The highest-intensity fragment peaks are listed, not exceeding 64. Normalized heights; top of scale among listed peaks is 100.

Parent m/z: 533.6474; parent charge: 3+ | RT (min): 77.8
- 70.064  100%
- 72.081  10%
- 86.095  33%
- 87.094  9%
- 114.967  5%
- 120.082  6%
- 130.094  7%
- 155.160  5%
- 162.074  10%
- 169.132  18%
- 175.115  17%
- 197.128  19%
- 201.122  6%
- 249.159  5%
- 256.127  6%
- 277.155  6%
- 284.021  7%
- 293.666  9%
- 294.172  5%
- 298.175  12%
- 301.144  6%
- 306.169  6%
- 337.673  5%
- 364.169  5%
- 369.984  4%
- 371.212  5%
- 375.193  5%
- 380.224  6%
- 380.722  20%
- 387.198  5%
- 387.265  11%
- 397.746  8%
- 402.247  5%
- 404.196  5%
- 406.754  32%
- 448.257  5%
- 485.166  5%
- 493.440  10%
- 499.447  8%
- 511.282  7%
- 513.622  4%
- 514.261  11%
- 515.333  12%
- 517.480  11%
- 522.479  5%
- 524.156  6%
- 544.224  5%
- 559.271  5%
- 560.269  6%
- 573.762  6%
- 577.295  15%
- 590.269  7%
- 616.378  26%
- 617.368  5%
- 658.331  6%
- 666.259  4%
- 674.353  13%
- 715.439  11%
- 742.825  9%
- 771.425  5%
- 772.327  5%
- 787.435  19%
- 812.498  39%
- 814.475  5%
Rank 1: LYK[+43.0058]EPIPVTQLVR
Estimated probability: 0.70
Close rivals: [+43.0058]-LYKEPIPVTQLVR (0.15)
Assignments (first sequence): 70.064: P immonium, 812.498: y7, 86.095: L/I immonium, 406.754: y7++, 616.378: y5, 787.435: b6, 197.128: int(PV), 169.132: int(PV-CO), 175.115: y1, 577.295: b4, 674.353: b5, 515.333: y4, 298.175: int(PVT), 387.265: y3, 715.439: y6, 72.081: V immonium, 397.746: y7-H2O++, 560.269: b4-NH3, 201.122: int(VT), 277.155: b2, 448.257: b3, 249.159: a2, 337.673: b5++

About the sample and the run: Sample origin: Morus alba. The sample: material: suspension culture cells; extract: total protein, phenol extraction, tryptic digest. The enzyme used for digestion was trypsin. MS/MS on 6550 iFunnel Q-TOF LC/MS, fragmentation by CID.